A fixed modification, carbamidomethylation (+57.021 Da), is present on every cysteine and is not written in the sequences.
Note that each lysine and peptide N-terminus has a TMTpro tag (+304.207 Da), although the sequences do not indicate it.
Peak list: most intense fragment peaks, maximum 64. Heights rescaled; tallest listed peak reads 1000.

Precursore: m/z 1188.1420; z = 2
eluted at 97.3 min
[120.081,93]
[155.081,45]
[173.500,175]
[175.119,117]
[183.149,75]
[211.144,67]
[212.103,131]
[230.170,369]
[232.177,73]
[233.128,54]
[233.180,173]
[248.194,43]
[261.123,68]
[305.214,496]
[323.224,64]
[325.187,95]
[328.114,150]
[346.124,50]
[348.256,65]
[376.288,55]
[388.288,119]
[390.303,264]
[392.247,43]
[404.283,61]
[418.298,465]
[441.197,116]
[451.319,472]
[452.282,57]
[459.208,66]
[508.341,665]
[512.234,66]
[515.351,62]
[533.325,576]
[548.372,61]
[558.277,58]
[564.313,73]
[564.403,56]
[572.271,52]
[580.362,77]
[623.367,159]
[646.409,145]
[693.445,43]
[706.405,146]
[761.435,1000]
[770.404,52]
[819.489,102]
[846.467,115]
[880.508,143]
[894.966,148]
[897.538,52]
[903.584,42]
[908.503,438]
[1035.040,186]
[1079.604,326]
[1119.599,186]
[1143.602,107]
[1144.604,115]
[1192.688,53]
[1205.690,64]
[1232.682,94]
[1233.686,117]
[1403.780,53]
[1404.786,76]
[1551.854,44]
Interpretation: LDLDFPNLPYLM[Oxidation]DGK
Conf.: near certain, 99%
Also possible: none close
PTMs: oxidation on M12 | Elemental formula: C97[13C]14H173N19[15N]4O31S | Calculated monoisotopic mass: 2374.2740 Da | Explained intensity: 69% | Bond coverage: 11 of 14 | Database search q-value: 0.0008 | Protein's organism: Rattus norvegicus | Neutral mass: 2374.269 Da | Order not fixed by the main ion series: P6-N7, P9-L11
What each peak is:
[120.081,93] <immonium F>
[155.081,45] <unassigned>
[173.500,175] <unassigned>
[175.119,117] <unassigned>
[183.149,75] <internal-LP-CO>
[211.144,67] <internal-LP>
[212.103,131] <internal-PN>
[230.170,369] <unassigned>
[232.177,73] <unassigned>
[233.128,54] <internal-PY-CO>
[233.180,173] <unassigned>
[248.194,43] <unassigned>
[261.123,68] <internal-PY>
[305.214,496] <tag ion>
[323.224,64] <unassigned>
[325.187,95] <internal-PNL>
[328.114,150] <unassigned>
[346.124,50] <unassigned>
[348.256,65] <unassigned>
[376.288,55] <unassigned>
[388.288,119] <unassigned>
[390.303,264] <a1+>
[392.247,43] <unassigned>
[404.283,61] <unassigned>
[418.298,465] <b1+>
[441.197,116] <unassigned>
[451.319,472] <y1+>
[452.282,57] <unassigned>
[459.208,66] <unassigned>
[508.341,665] <y2+>
[512.234,66] <unassigned>
[515.351,62] <unassigned>
[533.325,576] <b2+>
[548.372,61] <unassigned>
[558.277,58] <unassigned>
[564.313,73] <unassigned>
[564.403,56] <unassigned>
[572.271,52] <unassigned>
[580.362,77] <unassigned>
[623.367,159] <y3+>
[646.409,145] <b3+>
[693.445,43] <unassigned>
[706.405,146] <y4-CH4SO+>
[761.435,1000] <b4+>
[770.404,52] <y4+>
[819.489,102] <y5-CH4SO+>
[846.467,115] <unassigned>
[880.508,143] <a5+>
[894.966,148] <unassigned>
[897.538,52] <unassigned>
[903.584,42] <unassigned>
[908.503,438] <b5+>
[1035.040,186] <unassigned>
[1079.604,326] <y7-CH4SO+>
[1119.599,186] <b7+>
[1143.602,107] <y7+>
[1144.604,115] <y7+ 13C>
[1192.688,53] <y8-CH4SO+>
[1205.690,64] <unassigned>
[1232.682,94] <b8+>
[1233.686,117] <b8+ 13C>
[1403.780,53] <y10-CH4SO+>
[1404.786,76] <y10-CH4SO+ 13C>
[1551.854,44] <unassigned>

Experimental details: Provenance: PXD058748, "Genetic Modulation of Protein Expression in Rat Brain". Species of origin: Rattus norvegicus. Conditions of this sample: material: whole brain. For digestion, trypsin was used. Tandem mass spectra were obtained on Orbitrap Fusion by means of HCD fragmentation.